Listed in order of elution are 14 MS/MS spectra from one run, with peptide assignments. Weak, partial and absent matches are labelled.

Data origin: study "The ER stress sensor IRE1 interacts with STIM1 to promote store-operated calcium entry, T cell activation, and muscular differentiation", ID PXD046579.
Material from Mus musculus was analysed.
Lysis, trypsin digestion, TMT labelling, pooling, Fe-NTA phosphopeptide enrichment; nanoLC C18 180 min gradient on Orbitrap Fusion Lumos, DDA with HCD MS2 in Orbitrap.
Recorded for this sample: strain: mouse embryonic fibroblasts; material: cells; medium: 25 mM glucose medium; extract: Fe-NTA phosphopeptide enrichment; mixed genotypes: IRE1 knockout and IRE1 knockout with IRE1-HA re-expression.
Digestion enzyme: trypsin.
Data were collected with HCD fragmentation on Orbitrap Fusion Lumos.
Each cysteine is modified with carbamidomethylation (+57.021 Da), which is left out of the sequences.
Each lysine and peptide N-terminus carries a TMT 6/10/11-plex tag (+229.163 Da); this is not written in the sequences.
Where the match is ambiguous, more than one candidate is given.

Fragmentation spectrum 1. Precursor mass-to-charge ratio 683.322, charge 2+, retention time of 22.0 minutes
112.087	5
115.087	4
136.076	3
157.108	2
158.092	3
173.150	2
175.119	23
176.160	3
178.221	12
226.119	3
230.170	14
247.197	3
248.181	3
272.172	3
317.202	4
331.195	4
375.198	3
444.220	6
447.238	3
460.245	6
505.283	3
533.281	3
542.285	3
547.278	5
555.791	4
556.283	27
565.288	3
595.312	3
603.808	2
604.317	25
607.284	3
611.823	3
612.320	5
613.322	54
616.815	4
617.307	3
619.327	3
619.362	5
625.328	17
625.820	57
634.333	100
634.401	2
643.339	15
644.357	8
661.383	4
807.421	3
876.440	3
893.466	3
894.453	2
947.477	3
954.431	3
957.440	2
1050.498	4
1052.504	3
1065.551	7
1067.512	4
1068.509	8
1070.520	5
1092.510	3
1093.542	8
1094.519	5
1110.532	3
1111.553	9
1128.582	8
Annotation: y1 +R 175.119 | y3 +AE 375.198 | b1 +S 317.202 | b3 +TS 505.283 | b4 +R 661.383 | b4²⁺ 331.195 | y1-H2O 157.108 | y1-NH3 158.092 | y4-H3PO4 444.220 | y5-H3PO4 607.284 | b4-NH3 644.357 | b5-NH3 807.421 | b6-H3PO4 893.466 | b6-H3PO4²⁺ 447.238 | b8-H3PO4 1093.542 | b8-H3PO4²⁺ 547.278 | prec-H3PO4²⁺ 634.333 | immonium R-NH3 112.087 | immonium Y 136.076 | intact tag 230.170
Potential peptides: {"STSRYS(+79.97)AER": "high, 99%"}

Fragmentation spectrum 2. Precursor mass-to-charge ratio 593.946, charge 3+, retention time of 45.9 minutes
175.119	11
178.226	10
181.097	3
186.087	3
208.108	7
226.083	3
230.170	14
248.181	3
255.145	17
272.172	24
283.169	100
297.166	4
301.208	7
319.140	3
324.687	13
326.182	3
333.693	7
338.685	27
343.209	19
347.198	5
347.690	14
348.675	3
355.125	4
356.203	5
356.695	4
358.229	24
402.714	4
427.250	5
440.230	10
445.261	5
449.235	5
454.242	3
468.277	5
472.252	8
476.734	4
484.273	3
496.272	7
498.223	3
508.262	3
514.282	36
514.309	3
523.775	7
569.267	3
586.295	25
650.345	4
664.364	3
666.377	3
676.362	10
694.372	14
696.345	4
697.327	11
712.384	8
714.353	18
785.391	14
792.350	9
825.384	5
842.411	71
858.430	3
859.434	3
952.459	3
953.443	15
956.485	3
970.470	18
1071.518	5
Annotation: y1 +R 175.119 | y2 +P 272.172 | y3 +A 343.209 | y4 +E 472.252 | y5 +N 586.295 | y6 +Q 714.353 | y7 +A 785.391 | y8 +G 842.411 | y9 +Q 970.470 | y10 +T 1071.518 | b1 +A 301.208 | b2 +G 358.229 | b3 +S 445.261 | y2-NH3 255.145 | y3-NH3 326.182 | y4-H2O 454.242 | y5-NH3 569.267 | y6-H2O 696.345 | y6-NH3 697.327 | y6-H2O²⁺ 348.675 | y8-NH3 825.384 | y9-H2O 952.459 | y9-NH3 953.443 | y9-H2O²⁺ 476.734 | b3-H2O 427.250 | b4-H3PO4 514.282 | b6-H3PO4 712.384 | b6-H2O 792.350 | internal QG 186.087 | intact tag 230.170
Potential peptides: {"AGSS(+79.97)PTQGAQNEAPR": "fairly high, 95%"}

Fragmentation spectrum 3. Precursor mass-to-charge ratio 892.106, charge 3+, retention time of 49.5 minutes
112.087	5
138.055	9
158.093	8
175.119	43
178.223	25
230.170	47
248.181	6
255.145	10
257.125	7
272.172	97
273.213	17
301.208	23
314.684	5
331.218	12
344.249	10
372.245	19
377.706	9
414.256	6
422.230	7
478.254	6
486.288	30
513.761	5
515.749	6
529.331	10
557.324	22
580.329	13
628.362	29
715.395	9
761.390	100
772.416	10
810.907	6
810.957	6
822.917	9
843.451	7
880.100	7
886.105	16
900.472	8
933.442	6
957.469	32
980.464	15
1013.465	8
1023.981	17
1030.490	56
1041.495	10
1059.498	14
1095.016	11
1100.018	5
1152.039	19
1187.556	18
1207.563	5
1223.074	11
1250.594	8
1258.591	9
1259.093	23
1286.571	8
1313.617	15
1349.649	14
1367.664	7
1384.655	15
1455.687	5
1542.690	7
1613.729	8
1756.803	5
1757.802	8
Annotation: y1 +R 175.119 | y9 761.390 | y11 +GD 933.442 | y12 +P 1030.490 | y12²⁺ 515.749 | y24²⁺ 980.464 | y25²⁺ +S 1023.981 | y26²⁺ +A 1059.498 | y27²⁺ +A 1095.016 | y28²⁺ +N 1152.039 | y29²⁺ +A 1187.556 | b1 +A 301.208 | b2 +A 372.245 | b3 +N 486.288 | b4 +A 557.324 | b5 +A 628.362 | b6 +S 715.395 | b7 +G 772.416 | b8 +A 843.451 | b9 +G 900.472 | b18²⁺ 822.917 | b21²⁺ +PGD 957.469 | b29²⁺ 1250.594 | y1-NH3 158.093 | y12-NH3 1013.465 | y15-NH3 1313.617 | y17-NH3 1455.687 | y21-NH3 1757.802 | b16-NH3 1384.655 | a1 273.213 | a2 344.249 | a4 529.331 | prec-H2O³⁺ 886.105 | internal ANA 257.125 | immonium R-NH3 112.087 | intact tag 230.170
Potential peptides: {"AANAASGAGGSSAAAGSRPGDGGSLGSGAR": "fairly high, 90%"}

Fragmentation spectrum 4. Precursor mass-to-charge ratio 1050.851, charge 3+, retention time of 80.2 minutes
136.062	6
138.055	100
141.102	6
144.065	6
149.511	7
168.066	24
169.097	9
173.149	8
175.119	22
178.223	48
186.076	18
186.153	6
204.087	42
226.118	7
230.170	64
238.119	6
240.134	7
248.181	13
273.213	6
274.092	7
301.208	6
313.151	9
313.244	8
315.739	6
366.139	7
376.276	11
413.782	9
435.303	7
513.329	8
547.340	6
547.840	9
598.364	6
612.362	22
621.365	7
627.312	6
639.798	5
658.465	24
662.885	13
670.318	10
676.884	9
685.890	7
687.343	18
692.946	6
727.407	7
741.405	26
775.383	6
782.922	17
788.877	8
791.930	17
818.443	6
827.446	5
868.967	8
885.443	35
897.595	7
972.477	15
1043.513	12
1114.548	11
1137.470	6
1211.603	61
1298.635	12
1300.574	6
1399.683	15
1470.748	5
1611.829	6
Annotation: y1 +R 175.119 | y6 687.343 | y8 +PT 885.443 | y9 +S 972.477 | y10 +A 1043.513 | y11 +A 1114.548 | y12 +P 1211.603 | y13 +S 1298.635 | y14 +T 1399.683 | b1 +A 301.208 | b2 +K 658.465 | b4²⁺ +PA 413.782 | b5 +A 897.595 | b6²⁺ +Q 513.329 | y6-NH3 670.318 | b7-H3PO4²⁺ 547.840 | b8-H3PO4²⁺ 612.362 | b9-H3PO4²⁺ 676.884 | b10-H3PO4²⁺ 741.405 | b11-H3PO4²⁺ 791.930 | b12-H3PO4²⁺ 827.446 | a1 273.213 | internal PAA 240.134 | internal PQS 313.151 | intact tag 230.170
Potential peptides: {"AKPAAQS(+79.97)EEETATSPAASPTPQSAER": "high, 99%"}

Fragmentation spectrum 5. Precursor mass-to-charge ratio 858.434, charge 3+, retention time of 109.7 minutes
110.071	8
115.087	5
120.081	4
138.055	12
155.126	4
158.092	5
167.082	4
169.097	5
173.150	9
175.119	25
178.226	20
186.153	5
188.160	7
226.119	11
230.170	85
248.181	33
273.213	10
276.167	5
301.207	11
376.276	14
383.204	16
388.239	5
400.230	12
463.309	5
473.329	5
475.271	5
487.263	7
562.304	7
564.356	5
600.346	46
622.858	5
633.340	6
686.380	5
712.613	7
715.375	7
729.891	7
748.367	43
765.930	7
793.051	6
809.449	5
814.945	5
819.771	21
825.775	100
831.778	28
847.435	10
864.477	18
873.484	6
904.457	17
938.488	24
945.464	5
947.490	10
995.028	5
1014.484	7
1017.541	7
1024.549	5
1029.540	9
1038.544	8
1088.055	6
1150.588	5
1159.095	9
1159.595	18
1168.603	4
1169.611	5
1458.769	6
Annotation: y1 +R 175.119 | y3 +PQ 400.230 | y4 +S 487.263 | y5 +L 600.346 | y6 +D 715.375 | y8 +TE 945.464 | b1 +A 301.207 | b2 +S 388.239 | b3 +S 475.271 | b4 +S 562.304 | b5 +A 633.340 | b6 +D 748.367 | b7 +V 847.435 | b8 +G 904.457 | b9 +I 1017.541 | y1-NH3 158.092 | y3-NH3 383.204 | y9-H3PO4 1014.484 | y10-H3PO4²⁺ 686.380 | y11-H3PO4 1458.769 | y11-H3PO4²⁺ 729.891 | y13-H3PO4²⁺ 814.945 | y14-H3PO4²⁺ 864.477 | y19-H3PO4²⁺ 1088.055 | b12-H3PO4²⁺ 765.930 | b15-H3PO4²⁺ 938.488 | b16-H3PO4²⁺ 995.028 | b17-H3PO4²⁺ 1038.544 | a1 273.213 | prec-H3PO4³⁺ 825.775 | internal PQ 226.119 | intact tag 230.170
Potential peptides: {"ASSSADVGISKS(+79.97)TEDLSPQR": "fairly high, 95%"}

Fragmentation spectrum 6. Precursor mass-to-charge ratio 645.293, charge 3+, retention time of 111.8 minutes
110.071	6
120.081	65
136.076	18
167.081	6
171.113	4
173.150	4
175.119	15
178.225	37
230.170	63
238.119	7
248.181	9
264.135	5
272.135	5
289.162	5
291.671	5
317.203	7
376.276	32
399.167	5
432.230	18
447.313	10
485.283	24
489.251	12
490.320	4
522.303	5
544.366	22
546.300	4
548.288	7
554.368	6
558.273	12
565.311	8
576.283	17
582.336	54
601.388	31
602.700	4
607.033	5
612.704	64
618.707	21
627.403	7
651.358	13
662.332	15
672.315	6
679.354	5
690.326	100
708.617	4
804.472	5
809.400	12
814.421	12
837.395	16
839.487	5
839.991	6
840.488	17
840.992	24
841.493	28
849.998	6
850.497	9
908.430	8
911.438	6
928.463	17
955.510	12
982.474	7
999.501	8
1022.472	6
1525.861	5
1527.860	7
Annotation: y1 +R 175.119 | y2 +N 289.162 | y4 +PV 485.283 | y5 +P 582.336 | y5²⁺ 291.671 | b1 +S 317.203 | b2 +D 432.230 | b3 +G 489.251 | b4 +S 576.283 | b5 +N 690.326 | b6 +F 837.395 | b7 +A 908.430 | b8 +N 1022.472 | y2-NH3 272.135 | y5-NH3 565.311 | y6-H3PO4 651.358 | y7-H3PO4 814.421 | y8-H3PO4 928.463 | y9-H3PO4 999.501 | b4-H2O 558.273 | b5-H2O 672.315 | a4 548.288 | a5 662.332 | a6 809.400 | immonium F 120.081 | immonium Y 136.076 | intact tag 230.170
Potential peptides: {"SDGSNFANYS(+79.97)PPVNR": "high, 99%"}

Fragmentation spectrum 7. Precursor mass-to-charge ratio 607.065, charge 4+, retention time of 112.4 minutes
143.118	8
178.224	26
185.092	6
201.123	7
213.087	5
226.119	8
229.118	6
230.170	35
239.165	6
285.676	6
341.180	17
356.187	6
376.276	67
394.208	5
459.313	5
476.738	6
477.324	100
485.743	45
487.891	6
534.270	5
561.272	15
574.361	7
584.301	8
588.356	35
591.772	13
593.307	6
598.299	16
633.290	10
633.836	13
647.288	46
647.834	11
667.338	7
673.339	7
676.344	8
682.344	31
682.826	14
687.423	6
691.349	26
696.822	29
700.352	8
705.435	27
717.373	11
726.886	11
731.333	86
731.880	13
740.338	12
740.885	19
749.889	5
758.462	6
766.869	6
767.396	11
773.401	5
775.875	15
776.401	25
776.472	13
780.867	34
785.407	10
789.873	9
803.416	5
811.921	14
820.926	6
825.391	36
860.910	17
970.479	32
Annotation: y1 +K 376.276 | y2 +T 477.324 | y2²⁺ 239.165 | y4 +VE 705.435 | y5 +A 776.472 | b3 +SED 561.272 | b4 +R 717.373 | b9²⁺ 647.288 | b10²⁺ +V 696.822 | b11²⁺ +S 740.338 | b12²⁺ +V 789.873 | b13²⁺ +A 825.391 | b14²⁺ +A 860.910 | y2-H2O 459.313 | y3-H2O 588.356 | y4-H2O 687.423 | y5-H2O 758.462 | b4-NH3 700.352 | b7-H3PO4 970.479 | b7-H3PO4²⁺ 485.743 | b8-H3PO4²⁺ 534.270 | b9-H3PO4²⁺ 598.299 | b10-H3PO4²⁺ 647.834 | b11-H3PO4²⁺ 691.349 | b11-H2O²⁺ 731.333 | b12-H3PO4²⁺ 740.885 | b12-H2O²⁺ 780.867 | b13-H3PO4²⁺ 776.401 | b14-H3PO4²⁺ 811.921 | internal PS 185.092 | internal VE-CO 201.123 | internal PQ 226.119 | internal VE 229.118 | intact tag 230.170
Potential peptides: {"SEDRPSS(+79.97)PQVSVAAVETK": "medium, 80%", "SEDRPS(+79.97)SPQVSVAAVETK": "very low, 20%"}
Too few site-determining ions to place the modification firmly.

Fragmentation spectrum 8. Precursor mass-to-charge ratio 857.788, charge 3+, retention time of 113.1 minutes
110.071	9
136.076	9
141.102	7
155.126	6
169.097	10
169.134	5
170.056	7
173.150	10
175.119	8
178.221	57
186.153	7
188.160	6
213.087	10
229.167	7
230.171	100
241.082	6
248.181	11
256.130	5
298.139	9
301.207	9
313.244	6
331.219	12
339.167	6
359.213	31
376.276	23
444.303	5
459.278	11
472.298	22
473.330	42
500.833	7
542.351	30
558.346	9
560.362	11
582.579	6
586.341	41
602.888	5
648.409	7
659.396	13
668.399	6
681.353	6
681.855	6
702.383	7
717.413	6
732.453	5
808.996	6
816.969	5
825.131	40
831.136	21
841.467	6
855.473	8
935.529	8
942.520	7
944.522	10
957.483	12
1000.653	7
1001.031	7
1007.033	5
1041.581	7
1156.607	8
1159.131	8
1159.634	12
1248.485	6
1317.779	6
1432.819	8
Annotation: y1 +K 376.276 | y2 +P 473.330 | b1 +E 359.213 | b2 +I 472.298 | b3 +N 586.341 | b6 +PSA 841.467 | b7 +T 942.520 | b8 +V 1041.581 | b9 +D 1156.607 | y3-H3PO4 542.351 | y5-H3PO4 1000.653 | y5-H3PO4²⁺ 500.833 | y8-H3PO4 1317.779 | y8-H3PO4²⁺ 659.396 | y9-H3PO4 1432.819 | y11-H3PO4²⁺ 816.969 | y14-H3PO4²⁺ 944.522 | b15-H3PO4²⁺ 1001.031 | a1 331.219 | a2 444.303 | a3 558.346 | prec-H3PO4³⁺ 825.131 | internal PSA 256.130 | intact tag 230.171
Potential peptides: {"EINPSATVDSTETKS(+79.97)PK": "medium, 70%", "EINPSATVDSTET(+79.97)KSPK": "very low, 25%"}
Too few site-determining ions to place the modification firmly.

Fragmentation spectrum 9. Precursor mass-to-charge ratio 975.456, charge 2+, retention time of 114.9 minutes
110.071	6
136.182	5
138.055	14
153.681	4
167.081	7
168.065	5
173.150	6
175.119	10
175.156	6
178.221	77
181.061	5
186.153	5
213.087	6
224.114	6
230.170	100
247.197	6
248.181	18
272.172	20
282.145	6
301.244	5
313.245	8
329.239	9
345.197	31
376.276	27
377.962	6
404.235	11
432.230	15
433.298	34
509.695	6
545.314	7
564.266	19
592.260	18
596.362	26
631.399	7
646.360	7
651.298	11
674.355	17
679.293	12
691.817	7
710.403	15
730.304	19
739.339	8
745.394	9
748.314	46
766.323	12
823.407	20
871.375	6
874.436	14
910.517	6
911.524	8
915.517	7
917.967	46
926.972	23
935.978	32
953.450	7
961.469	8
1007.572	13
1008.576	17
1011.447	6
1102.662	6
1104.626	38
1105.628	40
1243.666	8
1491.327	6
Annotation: y1 +K 376.276 | y2 +G 433.298 | y3 +Y 596.362 | y4 +N 710.403 | y6 +SL 910.517 | y7 +P 1007.572 | y8 +P 1104.626 | b1 +D 345.197 | b2 +S 432.230 | b3 +C 592.260 | b4 +S 679.293 | b5-H3PO4 748.314 | a2 404.235 | a3 564.266 | a4 651.298 | internal PPS 282.145 | intact tag 230.170 | y8 13C 1105.628
Potential peptides: {"DSCSS(+79.97)PPSLNYGK": "high, 98%"}

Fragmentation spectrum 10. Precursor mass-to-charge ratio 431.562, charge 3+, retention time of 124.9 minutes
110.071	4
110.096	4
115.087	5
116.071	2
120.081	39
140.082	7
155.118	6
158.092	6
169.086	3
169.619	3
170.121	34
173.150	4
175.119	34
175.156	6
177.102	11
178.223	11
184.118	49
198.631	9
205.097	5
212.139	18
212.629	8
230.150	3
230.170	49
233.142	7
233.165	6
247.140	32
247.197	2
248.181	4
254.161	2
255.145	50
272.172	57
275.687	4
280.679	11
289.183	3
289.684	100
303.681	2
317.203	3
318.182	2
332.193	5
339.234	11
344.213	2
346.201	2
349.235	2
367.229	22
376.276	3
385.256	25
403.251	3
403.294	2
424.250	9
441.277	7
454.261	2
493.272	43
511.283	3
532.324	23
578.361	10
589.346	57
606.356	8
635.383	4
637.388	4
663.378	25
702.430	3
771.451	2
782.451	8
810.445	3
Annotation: y1 +R 175.119 | y2 +P 272.172 | y3 +L 385.256 | y4 +F 532.324 | y5 +G 589.346 | y6 +L 702.430 | b1 +H 367.229 | b1²⁺ 184.118 | b2 +G 424.250 | b2²⁺ 212.629 | y1-NH3 158.092 | y2-H2O 254.161 | y2-NH3 255.145 | y7-H3PO4 771.451 | b3-H3PO4 493.272 | b3-H3PO4²⁺ 247.140 | b4-H3PO4 606.356 | b4-H3PO4²⁺ 303.681 | b5-H3PO4 663.378 | b5-H3PO4²⁺ 332.193 | b6-H3PO4 810.445 | a1 339.234 | internal GF-CO 177.102 | internal GF 205.097 | internal LGF 318.182 | immonium H 110.071 | immonium F 120.081 | intact tag 230.170
Potential peptides: {"HGS(+79.97)LGFLPR": "high, 99%"}

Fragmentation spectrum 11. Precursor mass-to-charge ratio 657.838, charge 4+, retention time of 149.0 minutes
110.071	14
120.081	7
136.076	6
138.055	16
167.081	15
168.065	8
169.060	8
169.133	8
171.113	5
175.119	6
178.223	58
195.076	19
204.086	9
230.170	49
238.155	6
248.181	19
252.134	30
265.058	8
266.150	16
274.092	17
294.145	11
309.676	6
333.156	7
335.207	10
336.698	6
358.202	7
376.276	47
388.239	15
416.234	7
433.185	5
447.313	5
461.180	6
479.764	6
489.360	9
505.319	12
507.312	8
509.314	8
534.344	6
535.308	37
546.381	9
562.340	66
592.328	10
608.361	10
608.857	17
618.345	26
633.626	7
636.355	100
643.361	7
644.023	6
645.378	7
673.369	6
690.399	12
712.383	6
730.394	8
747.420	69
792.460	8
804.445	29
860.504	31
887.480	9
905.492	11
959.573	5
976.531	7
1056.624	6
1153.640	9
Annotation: y1 +K 376.276 | y2 +E 505.319 | y3 +G 562.340 | y4 +Q 690.399 | y5 +G 747.420 | y6 +L 860.504 | y7 +V 959.573 | y8 +P 1056.624 | b2 +SA 388.239 | b3 +F 535.308 | b4 +T 636.355 | b6 +PA 804.445 | b7 +T 905.492 | b8 +A 976.531 | y4-NH3 673.369 | y4-H2O²⁺ 336.698 | y5-NH3 730.394 | b4-H2O 618.345 | b7-H2O 887.480 | a3 507.312 | a4 608.361 | internal LG 171.113 | internal S(+79.97)P 265.058 | immonium F 120.081 | intact tag 230.170
Potential peptides: {"SAFTPATATGSS(+79.97)PSPVLGQGEK": "low, 45%", "SAFTPATATGSSPS(+79.97)PVLGQGEK": "very low, 35%", "SAFTPATATGS(+79.97)SPSPVLGQGEK": "very low, 10%", "SAFTPATAT(+79.97)GSSPSPVLGQGEK": "very low, 5%"}
Too few site-determining ions to place the modification firmly.

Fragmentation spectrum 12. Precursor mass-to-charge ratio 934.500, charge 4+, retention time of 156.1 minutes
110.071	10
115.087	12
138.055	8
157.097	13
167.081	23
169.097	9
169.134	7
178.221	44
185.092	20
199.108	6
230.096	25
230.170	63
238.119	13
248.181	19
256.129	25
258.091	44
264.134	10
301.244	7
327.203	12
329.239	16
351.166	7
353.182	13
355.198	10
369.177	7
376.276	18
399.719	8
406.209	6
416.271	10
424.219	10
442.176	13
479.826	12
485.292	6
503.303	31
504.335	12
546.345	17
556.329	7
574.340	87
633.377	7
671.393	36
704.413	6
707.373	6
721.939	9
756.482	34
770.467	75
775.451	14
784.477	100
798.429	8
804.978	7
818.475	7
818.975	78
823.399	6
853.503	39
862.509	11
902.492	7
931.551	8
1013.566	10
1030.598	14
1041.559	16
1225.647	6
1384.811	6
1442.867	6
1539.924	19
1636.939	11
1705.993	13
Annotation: y1 +K 376.276 | y2 +Q 504.335 | y3 +E 633.377 | y4 +A 704.413 | y5 +A 775.451 | y9 1442.867 | y9²⁺ 721.939 | y10 +P 1539.924 | y10²⁺ 770.467 | y12²⁺ +PS(+79.97) 902.492 | b1 +V 329.239 | b2 +S 416.271 | b3 +S 503.303 | b4 +A 574.340 | b5 +P 671.393 | b6 +I 784.477 | b8 +PC 1041.559 | b10 +PS 1225.647 | y11-H3PO4²⁺ 804.978 | y12-H3PO4 1705.993 | y12-H3PO4²⁺ 853.503 | y16-H3PO4²⁺ 1030.598 | b3-H2O 485.292 | b4-H2O 556.329 | a1 301.244 | a4 546.345 | a6 756.482 | a8 1013.566 | internal PS-CO 157.097 | internal PS-H2O 167.081 | internal AP 169.097 | internal PS 185.092 | internal PC-CO 230.096 | internal SAP-H2O 238.119 | internal SAP 256.129 | internal PC 258.091 | internal PSPA 353.182 | internal PSAV 355.198 | internal PSPS 369.177 | internal PAPSA 424.219 | internal PCPS 442.176 | intact tag 230.170
Potential peptides: {"VSSAPIPCPSPSPAPSAVPS(+79.97)PPKNVAAEQK": "high, 99%"}

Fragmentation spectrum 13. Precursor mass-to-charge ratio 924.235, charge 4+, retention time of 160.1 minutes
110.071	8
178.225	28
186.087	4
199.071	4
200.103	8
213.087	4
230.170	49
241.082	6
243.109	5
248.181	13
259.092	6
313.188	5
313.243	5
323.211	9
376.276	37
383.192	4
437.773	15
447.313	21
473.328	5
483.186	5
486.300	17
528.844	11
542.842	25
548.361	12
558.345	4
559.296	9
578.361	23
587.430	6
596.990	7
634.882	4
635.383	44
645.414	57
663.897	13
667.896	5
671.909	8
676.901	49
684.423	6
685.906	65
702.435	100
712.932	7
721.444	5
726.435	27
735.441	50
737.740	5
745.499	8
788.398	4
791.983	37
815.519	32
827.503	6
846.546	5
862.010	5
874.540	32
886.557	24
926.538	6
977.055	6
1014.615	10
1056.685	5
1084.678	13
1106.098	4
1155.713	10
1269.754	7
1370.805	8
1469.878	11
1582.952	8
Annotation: y1 +K 376.276 | y2 +A 447.313 | y3 +T 548.361 | y4 +P 645.414 | y4²⁺ 323.211 | y5 +G 702.435 | y6 +L 815.519 | y7 +A 886.557 | y8 +Q 1014.615 | b1 +K 587.430 | b3 +SA 745.499 | b4 +E 874.540 | b4²⁺ 437.773 | b5²⁺ +P 486.300 | b6 +L 1084.678 | b6²⁺ 542.842 | b7 +A 1155.713 | b7²⁺ 578.361 | b8 +N 1269.754 | b8²⁺ 635.383 | b9 +T 1370.805 | b9²⁺ 685.906 | b10 +V 1469.878 | b10²⁺ 735.441 | b11 +L 1582.952 | b11²⁺ 791.983 | b12²⁺ +A 827.503 | y5-H2O 684.423 | b9-H2O²⁺ 676.901 | b10-H2O²⁺ 726.435 | b13-H3PO4²⁺ 862.010 | b14-H3PO4²⁺ 926.538 | b15-H3PO4²⁺ 977.055 | b17-H3PO4²⁺ 1106.098 | a4 846.546 | a6 1056.685 | internal AN 186.087 | internal AQ 200.103 | internal EE-H2O 241.082 | internal GNA 243.109 | internal EE 259.092 | internal QAL 313.188 | intact tag 230.170
Potential peptides: {"KSAEPLANTVLAS(+79.97)ETEEEGNAQALGPTAK": "fairly high, 95%"}

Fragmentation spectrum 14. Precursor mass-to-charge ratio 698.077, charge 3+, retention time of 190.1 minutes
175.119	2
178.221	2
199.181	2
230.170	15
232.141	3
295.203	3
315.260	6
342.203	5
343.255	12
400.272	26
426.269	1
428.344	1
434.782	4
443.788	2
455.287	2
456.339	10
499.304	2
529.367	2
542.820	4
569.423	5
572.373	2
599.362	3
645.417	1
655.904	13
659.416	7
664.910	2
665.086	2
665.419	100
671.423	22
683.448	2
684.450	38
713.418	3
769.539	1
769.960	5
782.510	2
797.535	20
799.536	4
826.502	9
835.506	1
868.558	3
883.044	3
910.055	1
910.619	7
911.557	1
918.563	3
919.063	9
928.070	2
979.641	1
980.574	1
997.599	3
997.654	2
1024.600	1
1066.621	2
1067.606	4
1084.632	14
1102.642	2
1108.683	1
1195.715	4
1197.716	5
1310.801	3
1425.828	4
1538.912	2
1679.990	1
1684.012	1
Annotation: y1 +R 175.119 | y2 +G 232.141 | y3²⁺ +K 295.203 | y5 +PI 799.536 | y5²⁺ 400.272 | b1 +I 343.255 | b2 +I 456.339 | b3 +L 569.423 | b4 +D 684.450 | b5 +L 797.535 | b6 +I 910.619 | b7 +S 997.654 | y3-NH3 572.373 | y5-NH3 782.510 | y6-H3PO4 868.558 | y6-H3PO4²⁺ 434.782 | y7-H3PO4 997.599 | y7-H3PO4²⁺ 499.304 | y8-H3PO4 1084.632 | y8-H3PO4²⁺ 542.820 | y9-H3PO4 1197.716 | y9-H3PO4²⁺ 599.362 | y10-H3PO4 1310.801 | y10-H3PO4²⁺ 655.904 | y11-H3PO4 1425.828 | y11-H3PO4²⁺ 713.418 | y12-H3PO4 1538.912 | y12-H3PO4²⁺ 769.960 | y13-H3PO4²⁺ 826.502 | b7-H2O 979.641 | b8-H2O 1108.683 | b9-H3PO4 1195.715 | a1 315.260 | a2 428.344 | a5 769.539 | prec-H3PO4³⁺ 665.419 | internal ILD 342.203 | internal ILDL 455.287 | intact tag 230.170
Potential peptides: {"IILDLISES(+79.97)PIKGR": "high, 99%"}